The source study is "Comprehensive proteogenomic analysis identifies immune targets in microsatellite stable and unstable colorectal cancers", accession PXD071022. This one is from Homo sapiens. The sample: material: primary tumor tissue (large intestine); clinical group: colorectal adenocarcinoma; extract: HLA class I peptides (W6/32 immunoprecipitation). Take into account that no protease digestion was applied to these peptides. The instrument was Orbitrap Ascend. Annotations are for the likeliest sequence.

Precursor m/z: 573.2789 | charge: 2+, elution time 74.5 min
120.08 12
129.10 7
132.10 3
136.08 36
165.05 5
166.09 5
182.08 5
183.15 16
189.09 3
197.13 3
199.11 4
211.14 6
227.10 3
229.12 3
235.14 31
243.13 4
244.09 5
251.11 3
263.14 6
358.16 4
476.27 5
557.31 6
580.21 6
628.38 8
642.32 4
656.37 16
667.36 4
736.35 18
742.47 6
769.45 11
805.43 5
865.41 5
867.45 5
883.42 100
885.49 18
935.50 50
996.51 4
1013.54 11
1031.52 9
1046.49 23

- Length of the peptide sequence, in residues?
  Length: 9 residues.

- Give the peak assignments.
  F immonium (120.08), Y immonium (136.08), a2+ (235.14), y2+ (251.11), b2+ (263.14), b5+ (667.36), y6+ (736.35), y7-H2O+ (865.41), y7+ (883.42), y8+ (1046.49)

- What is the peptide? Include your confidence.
  * VYFTRPMTM [99%]

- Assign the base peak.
  m/z: 883.42 | Ion: y7+ | Description: the last 7 residues (FTRPMTM), charge 1+